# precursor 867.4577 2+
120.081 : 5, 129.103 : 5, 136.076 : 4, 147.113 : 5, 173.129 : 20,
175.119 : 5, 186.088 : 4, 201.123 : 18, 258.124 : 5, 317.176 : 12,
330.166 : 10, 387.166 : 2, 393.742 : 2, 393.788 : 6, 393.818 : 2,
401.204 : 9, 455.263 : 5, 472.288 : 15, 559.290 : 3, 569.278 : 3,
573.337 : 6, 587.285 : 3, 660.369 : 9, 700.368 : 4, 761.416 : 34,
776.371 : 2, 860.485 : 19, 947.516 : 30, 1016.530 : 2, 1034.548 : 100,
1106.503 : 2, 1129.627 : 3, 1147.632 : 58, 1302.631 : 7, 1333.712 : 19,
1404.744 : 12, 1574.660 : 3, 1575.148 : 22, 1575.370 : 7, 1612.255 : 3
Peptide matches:
* TVEAWLSSVTSTPVTR (99%)
PTMs: none; Calculated mass: 1732.8996 Da; Precursor error: +0.7 ppm; Share of listed intensity explained: 81%; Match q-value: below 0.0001; Measured neutral mass: 1732.901 Da; Residues whose order the peaks leave open: T1-V2, P13-T15
Fragment assignments: {"175.119": "y1", "472.288": "y4", "573.337": "y5", "660.369": "y6", "761.416": "y7", "860.485": "y8", "947.516": "y9", "1034.548": "y10", "1147.632": "y11", "1333.712": "y12", "1404.744": "y13", "201.123": "b2", "330.166": "b3", "401.204": "b4", "587.285": "b5", "700.368": "b6", "455.263": "y4-NH3", "1016.530": "y10-H2O", "1129.627": "y11-H2O", "569.278": "b5-H2O", "173.129": "a2", "559.290": "a5", "258.124": "internal AW", "387.166": "internal EAW"}

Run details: Species sampled: Schistosoma mansoni. The sample: material: esophageal fragment; time: adult, 45 days after mouse infection. Proteolysis was carried out with trypsin.